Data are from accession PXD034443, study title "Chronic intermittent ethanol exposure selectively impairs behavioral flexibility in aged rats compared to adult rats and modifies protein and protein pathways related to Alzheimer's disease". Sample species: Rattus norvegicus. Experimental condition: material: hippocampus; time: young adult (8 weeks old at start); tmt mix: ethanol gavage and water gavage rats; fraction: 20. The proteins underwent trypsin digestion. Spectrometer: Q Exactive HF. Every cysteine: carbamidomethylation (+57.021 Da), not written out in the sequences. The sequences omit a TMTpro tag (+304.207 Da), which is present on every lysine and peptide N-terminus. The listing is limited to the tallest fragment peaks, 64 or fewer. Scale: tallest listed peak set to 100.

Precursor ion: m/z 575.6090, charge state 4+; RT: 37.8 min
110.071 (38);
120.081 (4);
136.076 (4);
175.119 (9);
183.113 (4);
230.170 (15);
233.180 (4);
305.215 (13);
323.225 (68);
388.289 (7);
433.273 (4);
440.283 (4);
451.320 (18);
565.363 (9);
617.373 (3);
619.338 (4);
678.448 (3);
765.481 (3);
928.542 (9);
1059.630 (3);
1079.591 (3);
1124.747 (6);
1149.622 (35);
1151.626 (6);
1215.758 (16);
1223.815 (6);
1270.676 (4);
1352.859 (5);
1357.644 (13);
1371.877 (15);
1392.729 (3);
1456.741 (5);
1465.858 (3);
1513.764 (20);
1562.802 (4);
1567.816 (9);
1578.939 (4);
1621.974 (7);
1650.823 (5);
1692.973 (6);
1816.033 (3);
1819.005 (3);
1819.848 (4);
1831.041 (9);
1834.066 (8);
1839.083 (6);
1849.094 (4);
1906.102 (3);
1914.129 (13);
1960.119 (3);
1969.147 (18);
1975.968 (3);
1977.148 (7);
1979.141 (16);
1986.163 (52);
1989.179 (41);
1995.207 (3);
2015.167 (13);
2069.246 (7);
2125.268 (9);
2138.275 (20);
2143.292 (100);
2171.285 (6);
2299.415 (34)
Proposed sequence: KKSDYSLNK (fairly confident, 90%)
Modified residues: only the fixed ones
Calculated monoisotopic mass: 2298.4054 Da
Precursor mass error: +0.7 ppm
Share of listed intensity explained: 15%
Bonds covered: 5 of 8
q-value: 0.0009
Measured neutral mass: 2298.407 Da
Peak identities:
imm(Y) 136.08
whole tag 305.22
y1+ 451.32
y2+ 565.36
y3+ 678.45
y4+ 765.48
y5+ 928.54
b4+ 1371.88
b6+ 1621.97
b8+ 1849.09
parent+ 2299.42